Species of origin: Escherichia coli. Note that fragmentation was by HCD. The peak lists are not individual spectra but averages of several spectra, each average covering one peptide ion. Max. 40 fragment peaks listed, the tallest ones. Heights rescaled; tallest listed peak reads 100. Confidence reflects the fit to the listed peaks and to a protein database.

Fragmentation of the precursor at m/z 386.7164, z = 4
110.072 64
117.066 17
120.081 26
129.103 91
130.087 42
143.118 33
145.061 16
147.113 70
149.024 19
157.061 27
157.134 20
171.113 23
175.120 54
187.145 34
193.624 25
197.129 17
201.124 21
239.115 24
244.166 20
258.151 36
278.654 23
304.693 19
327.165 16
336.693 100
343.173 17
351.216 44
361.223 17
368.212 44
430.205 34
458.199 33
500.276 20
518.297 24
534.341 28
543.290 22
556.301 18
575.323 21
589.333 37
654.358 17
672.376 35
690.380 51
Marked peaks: a2 117.066, y1-H2O 129.103, y1-NH3 130.087, b2 145.061, y1 147.113, y3-NH3^2 193.624, y6-H2O^2 336.693, int GER 343.173, b4 430.205, y4-H2O 500.276, y4 518.297, b5 543.290, y5 589.333, y6-H2O 672.376, y6 690.380
Peptide matches:
1. SGERLPTLTADQKK [99%]
Mods: none
Theoretical neutral mass: 1542.8366 Da
Intensity explained: 46%
Backbone bonds with an ion: 7 of 13
From protein: Uncharacterized protein YiaF (yiaF, P0ADK0)
Position in protein: 48-61
Species: Escherichia coli
Order taken from the database: S1-G2, E3-R4, P6-L8, D11-K13